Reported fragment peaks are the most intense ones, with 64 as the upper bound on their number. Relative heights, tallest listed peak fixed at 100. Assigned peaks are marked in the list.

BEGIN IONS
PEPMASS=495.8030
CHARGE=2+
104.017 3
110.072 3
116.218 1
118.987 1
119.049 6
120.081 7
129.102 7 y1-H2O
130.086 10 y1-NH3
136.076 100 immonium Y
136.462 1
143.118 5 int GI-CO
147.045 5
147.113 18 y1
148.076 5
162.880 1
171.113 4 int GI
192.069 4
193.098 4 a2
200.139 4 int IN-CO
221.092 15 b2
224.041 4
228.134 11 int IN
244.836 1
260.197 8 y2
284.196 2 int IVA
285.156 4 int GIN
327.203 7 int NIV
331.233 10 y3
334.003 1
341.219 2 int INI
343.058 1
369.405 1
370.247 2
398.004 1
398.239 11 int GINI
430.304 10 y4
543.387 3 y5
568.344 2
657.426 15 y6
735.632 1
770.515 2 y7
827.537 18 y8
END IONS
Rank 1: YGINIVAIK (99%)
Elemental formula: C47H79N11O12 | Monoisotopic mass: 989.5910 Da | Mass error: +0.5 ppm | Intensity explained: 84% | Cleavages seen: 8 of 8 | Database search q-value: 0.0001 | Protein: Ktr system potassium uptake protein C (ktrC, P39760) | Organism: Bacillus subtilis | Measured neutral mass: 989.591 Da | Order not fixed by the main ion series: none

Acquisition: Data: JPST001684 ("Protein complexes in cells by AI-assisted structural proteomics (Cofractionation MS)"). The origin of the sample is Bacillus subtilis subsp. subtilis str. 168. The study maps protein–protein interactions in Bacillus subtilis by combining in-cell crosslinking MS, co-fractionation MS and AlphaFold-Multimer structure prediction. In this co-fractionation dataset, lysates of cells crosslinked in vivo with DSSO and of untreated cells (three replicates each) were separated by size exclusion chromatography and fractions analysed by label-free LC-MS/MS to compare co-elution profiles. Sample details: strain: 168. The digest was prepared with trypsin. The mass spectrometer was Q Exactive.